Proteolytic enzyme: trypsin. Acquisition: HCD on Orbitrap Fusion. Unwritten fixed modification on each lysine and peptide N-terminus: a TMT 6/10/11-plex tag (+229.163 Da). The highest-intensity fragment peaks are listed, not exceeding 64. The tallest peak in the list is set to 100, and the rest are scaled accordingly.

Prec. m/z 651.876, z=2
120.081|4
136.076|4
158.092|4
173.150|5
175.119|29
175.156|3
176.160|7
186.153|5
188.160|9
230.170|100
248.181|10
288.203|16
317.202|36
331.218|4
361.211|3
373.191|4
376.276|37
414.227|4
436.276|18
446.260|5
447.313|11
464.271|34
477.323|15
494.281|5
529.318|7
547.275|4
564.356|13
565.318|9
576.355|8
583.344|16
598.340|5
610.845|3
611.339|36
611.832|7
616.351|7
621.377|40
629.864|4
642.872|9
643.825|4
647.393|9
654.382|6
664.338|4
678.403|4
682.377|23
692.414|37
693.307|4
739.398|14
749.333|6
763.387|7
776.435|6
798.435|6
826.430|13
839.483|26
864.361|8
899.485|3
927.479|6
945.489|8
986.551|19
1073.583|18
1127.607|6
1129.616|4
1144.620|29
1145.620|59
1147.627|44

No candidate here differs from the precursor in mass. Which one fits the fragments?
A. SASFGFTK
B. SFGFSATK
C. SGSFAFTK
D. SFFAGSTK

D
Matching b and y ions: 6 for A, 8 for B, 6 for C and 14 for D.

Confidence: confident, 99%
Fragment ions:
- y1, 376.276
- y2, 477.323
- y3, 564.356
- y4, 621.377
- y5, 692.414
- y6, 839.483
- y7, 986.551
- b1, 317.202
- b2, 464.271
- b3, 611.339
- b4, 682.377
- b5, 739.398
- b6, 826.430
- b7, 927.479
- b2-18, 446.260
- a2, 436.276
- a3, 583.344
- a4, 654.382
- a6, 798.435
- a7, 899.485
- precursor-18^2, 642.872
- immonium F, 120.081
- intact tag, 230.170